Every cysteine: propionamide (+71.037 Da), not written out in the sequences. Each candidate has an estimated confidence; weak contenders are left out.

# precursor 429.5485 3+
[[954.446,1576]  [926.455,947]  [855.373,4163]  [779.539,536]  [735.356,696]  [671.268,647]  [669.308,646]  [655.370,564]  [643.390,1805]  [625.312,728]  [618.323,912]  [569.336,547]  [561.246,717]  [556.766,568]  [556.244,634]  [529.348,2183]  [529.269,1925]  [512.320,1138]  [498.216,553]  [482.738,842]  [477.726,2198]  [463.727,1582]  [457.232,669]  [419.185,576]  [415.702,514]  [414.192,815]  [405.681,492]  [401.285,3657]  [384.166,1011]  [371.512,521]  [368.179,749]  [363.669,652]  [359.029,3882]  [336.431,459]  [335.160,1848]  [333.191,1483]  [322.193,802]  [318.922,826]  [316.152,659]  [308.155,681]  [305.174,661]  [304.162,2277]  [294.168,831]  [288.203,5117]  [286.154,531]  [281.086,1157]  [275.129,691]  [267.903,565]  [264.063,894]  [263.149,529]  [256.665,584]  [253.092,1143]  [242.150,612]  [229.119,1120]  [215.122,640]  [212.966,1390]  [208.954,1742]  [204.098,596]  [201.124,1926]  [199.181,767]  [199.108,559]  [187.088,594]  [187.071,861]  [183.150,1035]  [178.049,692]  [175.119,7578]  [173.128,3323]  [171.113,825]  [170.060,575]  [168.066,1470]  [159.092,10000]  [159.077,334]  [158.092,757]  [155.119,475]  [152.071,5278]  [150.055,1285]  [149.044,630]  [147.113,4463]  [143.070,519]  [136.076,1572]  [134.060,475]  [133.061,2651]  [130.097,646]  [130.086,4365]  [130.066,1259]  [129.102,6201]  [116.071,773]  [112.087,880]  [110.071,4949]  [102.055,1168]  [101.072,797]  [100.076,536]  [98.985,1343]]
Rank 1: HRYPDGEVWK
Probability correct: 99%
Modified residues: none | Calculated monoisotopic mass: 1285.6204 Da | Bonds covered: 7 of 9 | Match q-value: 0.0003 | Protein match: Mitochondrial enolase superfamily member 1 (ENOSF1, Q2KIA9) | Residues: 426-435 | Taxon: Bos taurus | Order not shown by the fragments: H1-R2, P4-D5
Matched peaks: imm(E) 102.055, imm(H) 110.071, imm(R-NH3) 112.087, y1-H2O 129.102, y1-NH3 130.086, imm(Y) 136.076, y1 147.113, imm(W) 159.092, b3++ 229.119, b2 294.168, y2 333.191, b5++ 335.160, b6++ 363.669, y7++ 415.702, b7-H2O++ 419.185, b3 457.232, b8++ 477.726, y5 618.323, b5 669.308, b7 855.373, a8 926.455, b8 954.446

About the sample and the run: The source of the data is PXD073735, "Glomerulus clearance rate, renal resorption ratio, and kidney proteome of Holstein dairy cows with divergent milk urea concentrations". This one is from Bos taurus. Protease used: trypsin. MS/MS acquired on Q Exactive HF.